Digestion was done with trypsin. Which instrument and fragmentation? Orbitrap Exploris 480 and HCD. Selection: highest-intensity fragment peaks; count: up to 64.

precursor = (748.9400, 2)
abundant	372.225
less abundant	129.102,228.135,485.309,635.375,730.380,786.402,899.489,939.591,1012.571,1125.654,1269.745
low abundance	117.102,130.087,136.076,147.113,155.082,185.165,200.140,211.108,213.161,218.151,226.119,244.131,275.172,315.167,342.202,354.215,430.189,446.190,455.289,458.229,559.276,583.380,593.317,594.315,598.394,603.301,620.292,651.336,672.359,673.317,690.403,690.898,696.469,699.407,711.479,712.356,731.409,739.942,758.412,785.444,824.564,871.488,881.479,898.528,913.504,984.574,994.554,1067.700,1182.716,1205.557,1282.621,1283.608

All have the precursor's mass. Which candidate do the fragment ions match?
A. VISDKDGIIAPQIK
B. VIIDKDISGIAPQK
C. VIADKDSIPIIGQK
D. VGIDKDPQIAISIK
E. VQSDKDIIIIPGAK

E - VQSDKDIIIIPGAK. b and y ions matched: 5 for A, 6 for B, 4 for C, 3 for D and 20 for E.

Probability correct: 99%
Interpreted peaks: 372.225 is y4, 1012.571 is b9, 1125.654 is b10, 129.102 is y1-H2O, 899.489 is b8, 1269.745 is y12, 228.135 is b2, 485.309 is y5, 786.402 is b7, 939.591 is y9, 635.375 is y12 2+, 673.317 is b6, 711.479 is y7, 699.407 is y13 2+, 226.119 is internal PGA, 690.898 is y13-NH3 2+, 147.113 is y1, 598.394 is y6, 211.108 is b2-NH3, 275.172 is y3, 824.564 is y8, 218.151 is y2, 354.215 is y4-H2O, 690.403 is y13-H2O 2+, 739.942 is precursor-H2O 2+, 130.087 is y1-NH3, 244.131 is internal DK, 155.082 is internal PG, 455.289 is internal DIII, 1182.716 is y11, 200.140 is a2, 446.190 is internal SDKD, 315.167 is b3, 994.554 is b9-H2O, 881.479 is b8-H2O, 758.412 is a7, 871.488 is a8, 984.574 is a9, 342.202 is internal DII